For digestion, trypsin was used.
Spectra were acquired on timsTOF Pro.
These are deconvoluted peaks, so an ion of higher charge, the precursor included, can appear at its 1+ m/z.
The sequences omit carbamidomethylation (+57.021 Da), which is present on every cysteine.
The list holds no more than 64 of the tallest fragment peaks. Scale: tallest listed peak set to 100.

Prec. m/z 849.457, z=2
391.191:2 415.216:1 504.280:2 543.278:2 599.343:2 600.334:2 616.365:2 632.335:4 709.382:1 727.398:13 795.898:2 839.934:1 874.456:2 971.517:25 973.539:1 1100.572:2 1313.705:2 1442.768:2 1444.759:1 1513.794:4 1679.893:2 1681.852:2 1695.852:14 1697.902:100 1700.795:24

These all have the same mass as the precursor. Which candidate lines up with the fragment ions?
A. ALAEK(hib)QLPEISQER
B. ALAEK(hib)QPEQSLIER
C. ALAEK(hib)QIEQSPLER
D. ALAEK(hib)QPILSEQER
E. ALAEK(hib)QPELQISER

Answer: E

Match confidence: probable
Peak identities:
| m/z | ion |
|---|---|
| 391.191 | y3 |
| 415.216 | AEK(hib) internal |
| 504.280 | y4 |
| 543.278 | AEK(hib)Q internal |
| 599.343 | b5 |
| 632.335 | y5 |
| 709.382 | b6-H2O |
| 727.398 | b6 |
| 874.456 | y7 |
| 971.517 | y8 |
| 1313.705 | y10 |
| 1442.768 | y11 |
| 1513.794 | y12 |
| 1697.902 | prec |